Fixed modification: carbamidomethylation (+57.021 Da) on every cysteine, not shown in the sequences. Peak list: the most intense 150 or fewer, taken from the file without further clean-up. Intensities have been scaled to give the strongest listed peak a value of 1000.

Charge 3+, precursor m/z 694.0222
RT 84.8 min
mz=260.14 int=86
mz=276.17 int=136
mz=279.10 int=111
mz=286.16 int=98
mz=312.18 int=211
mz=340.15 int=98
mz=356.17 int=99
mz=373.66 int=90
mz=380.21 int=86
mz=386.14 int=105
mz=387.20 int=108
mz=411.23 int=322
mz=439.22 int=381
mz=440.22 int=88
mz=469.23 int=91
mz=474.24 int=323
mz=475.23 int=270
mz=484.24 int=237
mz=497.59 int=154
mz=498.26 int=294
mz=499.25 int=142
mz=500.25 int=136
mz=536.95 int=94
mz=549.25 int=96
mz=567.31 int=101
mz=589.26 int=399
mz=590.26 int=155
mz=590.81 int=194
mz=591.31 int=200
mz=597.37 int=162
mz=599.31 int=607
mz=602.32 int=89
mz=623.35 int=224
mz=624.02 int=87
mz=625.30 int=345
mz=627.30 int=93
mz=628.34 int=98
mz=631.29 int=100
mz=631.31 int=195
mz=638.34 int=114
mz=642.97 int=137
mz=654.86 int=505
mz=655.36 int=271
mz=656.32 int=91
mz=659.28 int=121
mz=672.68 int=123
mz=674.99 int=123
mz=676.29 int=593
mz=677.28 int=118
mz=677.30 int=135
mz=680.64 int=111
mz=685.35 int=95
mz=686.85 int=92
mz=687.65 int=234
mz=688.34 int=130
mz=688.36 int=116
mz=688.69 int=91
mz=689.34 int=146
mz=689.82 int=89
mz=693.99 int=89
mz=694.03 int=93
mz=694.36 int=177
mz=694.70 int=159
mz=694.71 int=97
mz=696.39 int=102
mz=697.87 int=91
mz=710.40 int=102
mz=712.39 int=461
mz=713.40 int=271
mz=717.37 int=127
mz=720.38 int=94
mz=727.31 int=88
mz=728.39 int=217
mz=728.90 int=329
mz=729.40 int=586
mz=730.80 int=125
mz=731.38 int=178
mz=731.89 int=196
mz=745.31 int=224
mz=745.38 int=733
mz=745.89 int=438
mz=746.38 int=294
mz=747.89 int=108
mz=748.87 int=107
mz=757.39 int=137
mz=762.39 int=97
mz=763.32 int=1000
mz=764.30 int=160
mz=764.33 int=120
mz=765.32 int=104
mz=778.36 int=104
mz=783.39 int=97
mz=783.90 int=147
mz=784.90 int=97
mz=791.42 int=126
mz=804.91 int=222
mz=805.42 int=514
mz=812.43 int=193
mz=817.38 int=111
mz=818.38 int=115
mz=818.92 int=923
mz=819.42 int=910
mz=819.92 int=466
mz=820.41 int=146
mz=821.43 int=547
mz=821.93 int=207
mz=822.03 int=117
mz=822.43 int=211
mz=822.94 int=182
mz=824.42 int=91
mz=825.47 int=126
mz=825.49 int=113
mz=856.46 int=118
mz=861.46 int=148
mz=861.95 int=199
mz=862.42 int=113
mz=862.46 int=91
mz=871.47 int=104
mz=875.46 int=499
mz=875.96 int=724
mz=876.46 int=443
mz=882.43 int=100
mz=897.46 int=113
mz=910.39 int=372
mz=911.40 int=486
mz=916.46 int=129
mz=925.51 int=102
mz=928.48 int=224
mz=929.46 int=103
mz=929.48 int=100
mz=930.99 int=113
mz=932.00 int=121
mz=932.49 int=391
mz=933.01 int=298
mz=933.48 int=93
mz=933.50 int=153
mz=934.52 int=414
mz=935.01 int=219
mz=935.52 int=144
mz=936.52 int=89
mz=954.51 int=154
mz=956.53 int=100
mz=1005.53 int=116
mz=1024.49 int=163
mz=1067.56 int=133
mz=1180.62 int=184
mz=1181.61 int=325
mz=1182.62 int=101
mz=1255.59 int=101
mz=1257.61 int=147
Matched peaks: 312.18 y2 | 340.15 b3 | 411.23 a4 | 439.22 b4 | 440.22 b4 iso1 | 469.23 internal PEEI | 484.24 internal KPEE | 498.26 y3 | 499.25 b8(2+) | 590.81 y9(2+) | 591.31 y9(2+) iso1 | 599.31 y4 | 625.30 b5 | 654.86 y10(2+) | 655.36 y10(2+) iso1 | 688.36 prec-NH3(3+) | 688.69 prec-NH3(3+) iso1 | 694.03 prec(3+) | 712.39 y5 | 713.40 y5 iso1 | 728.39 y11(2+) | 728.90 y11(2+) iso1 | 783.39 b13-NH3(2+) | 812.43 y12-H2O(2+) | 821.43 y12(2+) | 821.93 y12(2+) iso1 | 822.43 y12(2+) iso2 | 822.94 y12(2+) iso3 | 825.47 y6 | 861.95 y13-H2O(2+) | 875.96 b14-H2O(2+) | 876.46 b14-H2O(2+) iso1 | 928.48 y14(2+) | 954.51 y7 | 1180.62 y9 | 1255.59 b10
Leading candidate: (-18.01)-EIDVWFKPEEILTWHR [0.75]
Observed mass: 2079.045 Da

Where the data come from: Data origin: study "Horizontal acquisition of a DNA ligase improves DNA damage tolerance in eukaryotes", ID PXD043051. The sample was sourced from Adineta vaga. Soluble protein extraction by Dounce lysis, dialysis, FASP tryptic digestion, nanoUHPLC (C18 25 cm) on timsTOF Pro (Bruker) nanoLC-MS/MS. Conditions of this sample: material: whole animal soluble protein extract. The protein sample was treated with trypsin for digestion. Instrument | timsTOF Pro.